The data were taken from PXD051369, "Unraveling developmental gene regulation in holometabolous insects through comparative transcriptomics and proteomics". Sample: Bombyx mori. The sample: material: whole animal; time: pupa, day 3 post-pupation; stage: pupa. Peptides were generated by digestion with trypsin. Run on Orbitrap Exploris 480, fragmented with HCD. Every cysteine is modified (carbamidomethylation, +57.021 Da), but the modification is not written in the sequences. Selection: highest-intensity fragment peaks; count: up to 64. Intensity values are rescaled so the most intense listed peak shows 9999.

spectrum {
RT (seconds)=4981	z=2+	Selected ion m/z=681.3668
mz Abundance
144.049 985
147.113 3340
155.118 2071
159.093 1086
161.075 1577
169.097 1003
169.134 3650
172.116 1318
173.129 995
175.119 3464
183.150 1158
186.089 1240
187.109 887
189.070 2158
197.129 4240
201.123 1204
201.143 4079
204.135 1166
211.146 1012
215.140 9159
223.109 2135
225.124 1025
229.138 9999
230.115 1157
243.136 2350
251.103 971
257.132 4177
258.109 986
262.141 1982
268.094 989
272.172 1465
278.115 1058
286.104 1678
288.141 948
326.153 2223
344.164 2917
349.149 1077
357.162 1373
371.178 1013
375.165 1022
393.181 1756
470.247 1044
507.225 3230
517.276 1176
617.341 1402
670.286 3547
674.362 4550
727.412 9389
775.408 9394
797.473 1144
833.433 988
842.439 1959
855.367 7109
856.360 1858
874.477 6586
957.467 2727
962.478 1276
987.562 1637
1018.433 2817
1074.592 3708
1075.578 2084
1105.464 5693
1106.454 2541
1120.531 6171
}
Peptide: GMVSLVTGGASGLGR [near certain, 99%]
Mods: none
Elemental formula: C56H100N18O19S
Precursor mass error: +4.2 ppm
Matched intensity: 23%
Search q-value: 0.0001
Source protein: 3-hydroxyacyl-CoA dehydrogenase type-2 (101744555, A0A8R1WHA1)
Neutral mass: 1360.719 Da
Stretches of unproven order: G1-M2, G9-G14
Labelled peaks:
175.119	y1 +R
617.341	y7
674.362	y8 +G
775.408	y9 +T
874.477	y10 +V
987.562	y11 +L
1074.592	y12 +S
189.070	b2 +GM
288.141	b3 +V
357.162	b4-H2O
470.247	b5-H2O
161.075	a2
186.089	internal GGA